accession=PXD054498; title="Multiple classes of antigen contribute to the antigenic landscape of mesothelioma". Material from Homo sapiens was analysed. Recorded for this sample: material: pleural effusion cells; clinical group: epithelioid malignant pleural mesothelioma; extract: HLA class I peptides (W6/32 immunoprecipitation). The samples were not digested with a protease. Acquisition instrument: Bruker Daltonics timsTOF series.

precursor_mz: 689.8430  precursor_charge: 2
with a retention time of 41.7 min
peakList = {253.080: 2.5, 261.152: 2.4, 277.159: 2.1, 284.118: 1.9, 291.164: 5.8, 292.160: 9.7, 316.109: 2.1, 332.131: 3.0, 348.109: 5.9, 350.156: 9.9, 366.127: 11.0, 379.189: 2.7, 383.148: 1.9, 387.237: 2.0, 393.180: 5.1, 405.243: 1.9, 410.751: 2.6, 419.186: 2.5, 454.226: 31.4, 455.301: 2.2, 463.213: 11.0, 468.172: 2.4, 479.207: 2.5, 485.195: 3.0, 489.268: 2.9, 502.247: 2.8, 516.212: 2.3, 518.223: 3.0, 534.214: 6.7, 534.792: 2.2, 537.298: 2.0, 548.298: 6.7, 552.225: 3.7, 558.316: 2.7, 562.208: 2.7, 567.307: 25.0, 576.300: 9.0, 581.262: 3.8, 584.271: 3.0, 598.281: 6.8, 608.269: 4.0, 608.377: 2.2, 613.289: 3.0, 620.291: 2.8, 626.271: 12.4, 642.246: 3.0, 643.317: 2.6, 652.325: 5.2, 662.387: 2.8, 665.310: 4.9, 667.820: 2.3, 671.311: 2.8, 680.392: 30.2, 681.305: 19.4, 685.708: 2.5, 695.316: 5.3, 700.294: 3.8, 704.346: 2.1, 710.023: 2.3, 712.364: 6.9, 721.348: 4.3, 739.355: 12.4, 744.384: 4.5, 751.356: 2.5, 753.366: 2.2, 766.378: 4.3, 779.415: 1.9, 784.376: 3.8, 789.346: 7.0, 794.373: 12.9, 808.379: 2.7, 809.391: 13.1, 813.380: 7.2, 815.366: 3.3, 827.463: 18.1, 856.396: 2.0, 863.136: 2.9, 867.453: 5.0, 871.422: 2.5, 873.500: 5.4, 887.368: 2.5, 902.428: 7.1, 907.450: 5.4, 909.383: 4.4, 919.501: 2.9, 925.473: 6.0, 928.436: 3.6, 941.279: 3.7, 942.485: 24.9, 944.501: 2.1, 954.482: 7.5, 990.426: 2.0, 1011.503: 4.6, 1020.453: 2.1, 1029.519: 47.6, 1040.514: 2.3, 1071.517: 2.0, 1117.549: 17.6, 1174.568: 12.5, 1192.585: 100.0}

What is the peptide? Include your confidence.
SVYSDFLLYKSG, probability 99%

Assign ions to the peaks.
  291.164 y_3
  454.226 y_4
  567.307 y_5
  680.392 y_6
  827.463 y_7
  942.485 y_8
  1029.519 y_9
  1192.585 y_10
  552.225 b_5
  652.325 b_11++
  662.387 y_6-H2O
  1011.503 y_9-H2O
  1174.568 y_10-H2O
  419.186 b_4-H2O
  534.214 b_5-H2O
  794.373 b_7-H2O
  907.450 b_8-H2O
  643.317 b_11-H2O++
  292.160 int YK
  366.127 int YSD
  379.189 int YKS
  405.243 int LYK
  463.213 int SDFL
  489.268 int DFLL
  537.298 int FLLY